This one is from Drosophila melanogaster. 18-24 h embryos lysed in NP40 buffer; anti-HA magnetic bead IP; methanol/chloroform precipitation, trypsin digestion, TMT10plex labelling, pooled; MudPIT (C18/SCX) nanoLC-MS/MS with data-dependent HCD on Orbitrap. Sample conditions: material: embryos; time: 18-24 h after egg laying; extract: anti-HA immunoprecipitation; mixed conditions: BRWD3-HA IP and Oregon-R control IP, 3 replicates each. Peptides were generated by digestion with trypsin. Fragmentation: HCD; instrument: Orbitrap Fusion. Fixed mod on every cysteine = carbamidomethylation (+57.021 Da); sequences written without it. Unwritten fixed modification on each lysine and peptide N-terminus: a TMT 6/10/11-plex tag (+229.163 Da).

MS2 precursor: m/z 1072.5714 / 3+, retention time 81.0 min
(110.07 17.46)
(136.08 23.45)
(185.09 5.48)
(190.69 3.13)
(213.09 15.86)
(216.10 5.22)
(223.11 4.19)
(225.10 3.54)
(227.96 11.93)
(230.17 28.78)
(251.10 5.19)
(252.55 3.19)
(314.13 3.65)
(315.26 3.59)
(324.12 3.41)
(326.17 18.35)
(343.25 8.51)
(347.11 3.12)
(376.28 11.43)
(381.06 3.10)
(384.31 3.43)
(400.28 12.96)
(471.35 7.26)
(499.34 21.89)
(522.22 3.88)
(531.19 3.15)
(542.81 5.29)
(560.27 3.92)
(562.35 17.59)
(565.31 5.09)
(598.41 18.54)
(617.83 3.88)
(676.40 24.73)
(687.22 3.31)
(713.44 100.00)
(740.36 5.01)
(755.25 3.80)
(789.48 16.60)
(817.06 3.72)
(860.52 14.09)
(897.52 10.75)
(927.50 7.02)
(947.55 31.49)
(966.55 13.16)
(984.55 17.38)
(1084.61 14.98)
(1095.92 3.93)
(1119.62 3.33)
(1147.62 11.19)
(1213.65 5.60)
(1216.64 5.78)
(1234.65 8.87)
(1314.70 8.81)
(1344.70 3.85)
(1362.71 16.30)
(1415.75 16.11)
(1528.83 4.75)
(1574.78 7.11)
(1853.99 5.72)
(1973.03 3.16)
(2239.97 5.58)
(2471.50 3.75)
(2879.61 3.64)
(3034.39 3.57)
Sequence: LGVVDPSSYSQPDLITTEHSALNWK (confidence 99%)
Elemental formula: C139[13C]8H229N33[15N]2O45; Monoisotopic mass: 3214.6916 Da; Precursor error: +0.2 ppm; Explained intensity: 87%; Bond coverage: 22 of 24; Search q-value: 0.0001; Precursor neutral mass: 3214.692 Da
Interpreted peaks: immonium H (110.07), immonium Y (136.08), internal-PS (185.09), internal-DP (213.09), internal-SQ (216.10), internal-SY-CO (223.11), internal-HS (225.10), tag ion (230.17), internal-SY (251.10), a1 (315.26), internal-PDL (326.17), b1 (343.25), y1 (376.28), b2 (400.28), a3 (471.35), b3 (499.34), internal-PSSYS (522.22), y7²⁺ (542.81), y2 (562.35), b4 (598.41), y3 (676.40), b5 (713.44), y4 (789.48), y5 (860.52), b7 (897.52), y14²⁺ (927.50), y6 (947.55), b8-H2O (966.55), b8 (984.55), y7 (1084.61), a9 (1119.62), b9 (1147.62), y8 (1213.65), b10-H2O (1216.64), b10 (1234.65), y9 (1314.70), b11-H2O (1344.70), b11 (1362.71), y10 (1415.75), y11 (1528.83), b13 (1574.78), y14 (1853.99)